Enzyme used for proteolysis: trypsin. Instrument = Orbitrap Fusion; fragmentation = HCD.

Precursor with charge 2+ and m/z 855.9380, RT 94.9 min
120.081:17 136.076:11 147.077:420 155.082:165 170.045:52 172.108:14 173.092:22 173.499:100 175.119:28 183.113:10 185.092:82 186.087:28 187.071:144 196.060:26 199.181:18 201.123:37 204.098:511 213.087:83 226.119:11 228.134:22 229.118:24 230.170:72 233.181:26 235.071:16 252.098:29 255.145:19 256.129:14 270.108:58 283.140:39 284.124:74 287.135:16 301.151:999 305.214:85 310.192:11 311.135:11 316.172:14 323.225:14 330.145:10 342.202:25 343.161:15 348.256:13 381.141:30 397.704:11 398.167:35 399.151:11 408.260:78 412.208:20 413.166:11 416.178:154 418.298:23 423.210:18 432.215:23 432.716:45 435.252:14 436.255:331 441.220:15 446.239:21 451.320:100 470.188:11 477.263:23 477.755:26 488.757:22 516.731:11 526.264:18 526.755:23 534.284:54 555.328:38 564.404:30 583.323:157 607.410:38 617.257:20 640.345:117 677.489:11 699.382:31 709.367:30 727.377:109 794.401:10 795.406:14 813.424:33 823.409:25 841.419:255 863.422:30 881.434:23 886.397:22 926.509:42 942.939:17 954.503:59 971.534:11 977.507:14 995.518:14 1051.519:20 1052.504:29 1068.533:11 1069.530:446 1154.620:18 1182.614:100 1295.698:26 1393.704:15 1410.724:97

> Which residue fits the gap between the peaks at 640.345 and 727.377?
A gap of 87.032 fits serine (S), residue mass 87.032.

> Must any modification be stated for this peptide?
Yes, a TMTpro tag on the N-terminus.

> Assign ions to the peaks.
y1 +Q 147.077
y2 +G 204.098
y3 +P 301.151
y4 +D 416.178
b1 +[+304.2071]-M 436.255
b2 +F 583.323
b3 +G 640.345
b4 +S 727.377
b5 +N 841.419
b6 +L 954.503
b7 +D 1069.530
b8 +L 1182.614
b9 +L 1295.698
b10 +D 1410.724
y2-H2O 186.087
y2-NH3 187.071
y3-H2O 283.140
y3-NH3 284.124
y4-H2O 398.167
y4-NH3 399.151
b4-H2O 709.367
b5-H2O 823.409
b7-H2O 1051.519
b7-NH3 1052.504
b10-NH3 1393.704
a1 408.260
a2 555.328
a4 699.382
a5 813.424
a6 926.509
a8 1154.620
int PG 155.082
int DP-CO 185.092
int LD-CO 201.123
int DP 213.087
int NL 228.134
int LD 229.118
int DPG 270.108
int LDL 342.202
int NLD 343.161
imm. F 120.081
cleaved tag 305.214

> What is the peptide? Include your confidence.
[+304.2071]-MFGSNLDLLDPGQ (high)

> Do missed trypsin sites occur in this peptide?
Missed cleavages: none.

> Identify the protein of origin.
cAMP-dependent protein kinase type II-alpha regulatory subunit (Prkar2a, P12368), residues 389 to 401.

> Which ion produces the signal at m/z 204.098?
The peak at m/z 204.098 belongs to y2, i.e. the last 2 residues (GQ), charge 1+.

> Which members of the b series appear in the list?
b1, b2, b3, b4, b5, b6, b7, b8, b9 and b10.